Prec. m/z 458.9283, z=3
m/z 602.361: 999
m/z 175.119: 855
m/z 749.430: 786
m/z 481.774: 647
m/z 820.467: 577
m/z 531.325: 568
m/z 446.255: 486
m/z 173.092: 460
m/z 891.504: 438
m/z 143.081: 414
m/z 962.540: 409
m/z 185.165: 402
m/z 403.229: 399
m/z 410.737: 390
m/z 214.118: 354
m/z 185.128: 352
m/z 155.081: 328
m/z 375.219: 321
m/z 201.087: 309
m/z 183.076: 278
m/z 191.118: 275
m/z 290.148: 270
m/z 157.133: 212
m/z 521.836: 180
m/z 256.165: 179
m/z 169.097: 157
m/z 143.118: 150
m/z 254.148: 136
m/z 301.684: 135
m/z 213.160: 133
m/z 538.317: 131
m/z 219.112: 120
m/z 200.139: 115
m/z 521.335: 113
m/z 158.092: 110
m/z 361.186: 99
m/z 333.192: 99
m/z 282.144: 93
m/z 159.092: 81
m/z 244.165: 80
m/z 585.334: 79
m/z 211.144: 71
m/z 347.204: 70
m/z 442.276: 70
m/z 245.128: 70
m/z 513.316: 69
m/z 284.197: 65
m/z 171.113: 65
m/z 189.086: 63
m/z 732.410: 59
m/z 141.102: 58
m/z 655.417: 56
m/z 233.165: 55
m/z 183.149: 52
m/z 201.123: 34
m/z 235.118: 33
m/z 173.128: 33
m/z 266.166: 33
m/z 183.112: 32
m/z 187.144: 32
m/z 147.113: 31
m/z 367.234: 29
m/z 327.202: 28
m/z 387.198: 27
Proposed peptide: EAVIAAAFAKLDR, 0.99
PTMs: none
Mass error: -2.6 ppm
Share of listed intensity explained: 86%
Cleavages seen: 11 of 12
Precursor neutral mass: 1373.763 Da
Ions assigned:
143.081,internal AA
143.118,internal AV-28
157.133,internal IA-28
158.092,y1-17
171.113,internal AV
173.092,a2
175.119,y1
183.076,b2-18
185.128,internal IA
185.165,internal VI-28
191.118,internal AF-28
200.139,internal AK
201.087,b2
213.160,internal VI
214.118,internal AAA
219.112,internal AF
256.165,internal IAA
266.166,y4^2
282.144,b3-18
284.197,internal AVI
290.148,y2
301.684,y5^2
327.202,internal IAAA
361.186,internal AAAF
375.219,y6^2
403.229,y3
410.737,y7^2
446.255,y8^2
481.774,y9^2
513.316,y4-18
531.325,y4
538.317,y10^2
585.334,y5-17
602.361,y5
732.410,y6-17
749.430,y6
820.467,y7
891.504,y8
962.540,y9

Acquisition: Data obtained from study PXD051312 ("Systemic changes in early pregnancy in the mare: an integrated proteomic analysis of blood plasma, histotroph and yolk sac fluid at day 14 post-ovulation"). Sample organism: Equus caballus. The proteins were cleaved with trypsin. Which fragmentation method? HCD.